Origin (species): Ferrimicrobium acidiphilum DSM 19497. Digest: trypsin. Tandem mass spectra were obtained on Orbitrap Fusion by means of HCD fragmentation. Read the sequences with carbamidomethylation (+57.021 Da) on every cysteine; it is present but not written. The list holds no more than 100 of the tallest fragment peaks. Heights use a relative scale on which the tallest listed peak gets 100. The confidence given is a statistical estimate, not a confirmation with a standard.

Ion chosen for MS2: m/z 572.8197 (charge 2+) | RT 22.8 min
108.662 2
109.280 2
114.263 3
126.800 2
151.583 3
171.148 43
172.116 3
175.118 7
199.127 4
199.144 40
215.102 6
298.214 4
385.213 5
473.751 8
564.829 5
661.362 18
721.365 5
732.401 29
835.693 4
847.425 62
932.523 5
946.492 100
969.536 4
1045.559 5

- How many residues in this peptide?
  Number of residues: 11.

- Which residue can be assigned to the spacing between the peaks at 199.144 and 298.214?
  That is a gap of 99.070, so it matches valine (V) (residue mass 99.068).

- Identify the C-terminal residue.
  R (arginine).

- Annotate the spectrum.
  y(1)+ at 175.118 | y(6)+ at 661.362 | y(7)+ at 732.401 | y(8)+ at 847.425 | y(9)+ at 946.492 | y(9)++ at 473.751 | y(10)+ at 1045.559 | b(2)+ at 199.144 | b(3)+ at 298.214 | a(2)+ at 171.148 | int VD at 215.102

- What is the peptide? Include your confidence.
  VVVDASNSVVR
How sure: almost certain, 99%

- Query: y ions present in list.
  y1, y6, y7, y8, y9 and y10.

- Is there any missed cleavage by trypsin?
  No missed cleavages.

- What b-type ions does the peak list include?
  b2 and b3.